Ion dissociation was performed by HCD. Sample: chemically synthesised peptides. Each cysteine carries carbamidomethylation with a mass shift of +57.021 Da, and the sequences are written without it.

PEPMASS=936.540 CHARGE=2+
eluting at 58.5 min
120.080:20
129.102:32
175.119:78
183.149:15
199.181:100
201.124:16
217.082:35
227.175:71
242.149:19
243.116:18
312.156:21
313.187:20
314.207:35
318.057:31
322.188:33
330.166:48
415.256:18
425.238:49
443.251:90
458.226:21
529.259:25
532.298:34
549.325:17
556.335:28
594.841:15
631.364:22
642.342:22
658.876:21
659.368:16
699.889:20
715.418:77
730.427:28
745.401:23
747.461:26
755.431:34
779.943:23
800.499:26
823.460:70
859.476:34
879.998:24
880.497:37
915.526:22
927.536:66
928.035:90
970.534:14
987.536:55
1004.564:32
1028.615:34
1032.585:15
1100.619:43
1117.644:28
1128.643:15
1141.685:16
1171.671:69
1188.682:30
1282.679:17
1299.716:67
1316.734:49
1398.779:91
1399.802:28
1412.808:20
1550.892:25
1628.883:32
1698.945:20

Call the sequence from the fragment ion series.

The precursor ion at m/z 936.540 carries charge 2+, so its neutral mass is 1871.065 Da.

y series, read from the C-terminus, starting from water plus a proton (19.018):
y1 175.119: +156.101 = R
y2 322.188: +147.069 = F
y4 549.325: +227.137 = a mass that would fit A + R, or L/I + N, or Q + V
y6 747.461: +198.136 = a gap consistent with V + V
y8 1004.564: +257.103 = a mass that would fit A + W, or C(+57.02) + P, or E + Q
y9 1117.644: +113.080 = L/I
y10 1188.682: +71.038 = A
y11 1316.734: +128.052 = Q
MH+ - last y ion: 555.34 = a gap of unknown composition

In the b series, reading runs from the N-terminus and begins at a proton (1.007):
b2 227.175: +226.168 = a gap consistent with L/I + L/I
b3 314.207: +87.032 = S
b4 443.251: +129.044 = E
b5 556.335: +113.084 = L/I
b7 755.431: +199.096 = a mass that would fit A + Q
b ion 1550.892: +795.461 = a gap of unknown composition
From: last b ion; to: whole peptide (MH+ - H2O); difference: 303.17 = a mass that would fit F + R

Sequence with mass gaps: [226.168]SELQAL[257.103][198.136][227.137]FR. Any L could be I.

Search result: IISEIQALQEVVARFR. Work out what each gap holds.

II accounts for the 226.168 gap (calc. 226.168).
QE accounts for the 257.103 gap (calc. 257.101).
VV accounts for the 198.136 gap (calc. 198.137).
AR accounts for the 227.137 gap (calc. 227.138).
Calculated mass 1871.063 Da; observed 1871.065 Da.

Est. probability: 0.99
Annotation: 120.08: F immonium, 175.12: y1, 199.18: a2, 201.12: int IS, 217.08: int SE, 227.18: b2, 242.15: int IQ, 312.16: int ISE-H2O, 313.19: int IQA, 314.21: b3, 322.19: y2, 330.17: int ISE, 415.26: a4, 425.24: b4-H2O, 443.25: b4, 458.23: int SEIQ, 532.30: y4-NH3, 549.33: y4, 556.34: b5, 594.84: y10(2+), 631.36: y5-NH3, 658.88: y11(2+), 715.42: y12(2+), 747.46: y6, 755.43: b7, 779.94: y13(2+), 823.46: y14(2+), 859.48: y7-NH3, 880.00: y15(2+), 880.50: y15(2+) 13C, 927.54: p-H2O(2+), 928.04: p-NH3(2+), 987.54: y8-NH3, 1004.56: y8, 1100.62: y9-NH3, 1117.64: y9, 1188.68: y10, 1299.72: y11-NH3, 1316.73: y11, 1412.81: y12-NH3, 1550.89: b14, 1628.88: y14-NH3